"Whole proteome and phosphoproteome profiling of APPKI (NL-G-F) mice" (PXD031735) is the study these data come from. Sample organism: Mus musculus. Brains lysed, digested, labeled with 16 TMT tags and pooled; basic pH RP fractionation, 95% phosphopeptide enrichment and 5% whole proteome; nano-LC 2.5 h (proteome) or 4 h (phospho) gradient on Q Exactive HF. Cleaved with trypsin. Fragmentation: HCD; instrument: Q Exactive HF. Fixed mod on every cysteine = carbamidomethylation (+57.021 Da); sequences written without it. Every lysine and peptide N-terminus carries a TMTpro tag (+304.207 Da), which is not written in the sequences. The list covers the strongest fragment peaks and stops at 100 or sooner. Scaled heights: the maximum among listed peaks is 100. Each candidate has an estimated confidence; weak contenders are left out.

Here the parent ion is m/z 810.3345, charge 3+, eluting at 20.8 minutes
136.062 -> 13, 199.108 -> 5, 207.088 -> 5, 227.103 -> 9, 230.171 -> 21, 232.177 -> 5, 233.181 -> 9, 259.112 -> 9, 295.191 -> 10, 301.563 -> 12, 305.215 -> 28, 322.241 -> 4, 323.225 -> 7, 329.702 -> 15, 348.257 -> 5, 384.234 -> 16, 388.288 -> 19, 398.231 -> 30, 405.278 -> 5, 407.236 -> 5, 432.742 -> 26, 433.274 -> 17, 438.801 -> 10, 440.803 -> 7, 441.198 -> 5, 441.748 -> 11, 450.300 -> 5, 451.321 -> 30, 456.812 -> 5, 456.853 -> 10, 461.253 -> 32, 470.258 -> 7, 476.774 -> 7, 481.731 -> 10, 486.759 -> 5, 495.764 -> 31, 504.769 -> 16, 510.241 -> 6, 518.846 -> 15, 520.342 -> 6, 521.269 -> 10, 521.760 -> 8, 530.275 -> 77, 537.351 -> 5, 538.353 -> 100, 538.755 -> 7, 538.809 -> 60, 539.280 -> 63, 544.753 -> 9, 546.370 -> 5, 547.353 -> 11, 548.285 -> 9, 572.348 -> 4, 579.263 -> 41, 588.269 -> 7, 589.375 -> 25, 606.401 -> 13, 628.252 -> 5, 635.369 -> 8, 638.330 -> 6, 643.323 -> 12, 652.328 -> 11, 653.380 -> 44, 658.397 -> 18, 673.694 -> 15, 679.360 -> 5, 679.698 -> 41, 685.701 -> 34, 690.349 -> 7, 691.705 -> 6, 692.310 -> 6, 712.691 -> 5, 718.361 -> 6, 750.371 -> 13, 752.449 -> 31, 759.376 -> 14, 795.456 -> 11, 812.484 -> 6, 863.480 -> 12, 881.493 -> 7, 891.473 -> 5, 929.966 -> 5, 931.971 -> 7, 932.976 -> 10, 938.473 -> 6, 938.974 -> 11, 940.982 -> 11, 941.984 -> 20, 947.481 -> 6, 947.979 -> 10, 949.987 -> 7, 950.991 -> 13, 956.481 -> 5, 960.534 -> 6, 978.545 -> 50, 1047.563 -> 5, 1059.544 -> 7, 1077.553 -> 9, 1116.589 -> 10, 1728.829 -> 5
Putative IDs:
#1 QRS[Phospho]HS[Phospho]GS[Phospho]S[Phospho]PEVDSK (99%)
Formula: C75[13C]14H151N23[15N]4O43P4
Precursor mass error: +2.3 ppm
Matched intensity: 33%
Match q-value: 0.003
Protein match: Serine/arginine repetitive matrix protein 2 (Srrm2, Q8BTI8)
Protein's organism: Mus musculus
Observed mass: 2427.982 Da
Order taken from the database: S3-S8
Marked peaks:
538.353: y2
978.545: y6
653.380: y3
752.449: y4
451.321: y1
398.231: b4-98(2+)
305.215: whole tag
589.375: b2
658.397: b3-98
433.274: b1
329.702: b3-98(2+)
863.480: y5-18
795.456: b4-98
481.731: b5-98(2+)
295.191: b2(2+)
635.369: y3-18
881.493: y5
510.241: b6-98(2+)
520.342: y2-18
960.534: y6-18
405.278: a1
1047.563: y7-98
441.198: PEVD internal
572.348: b2-17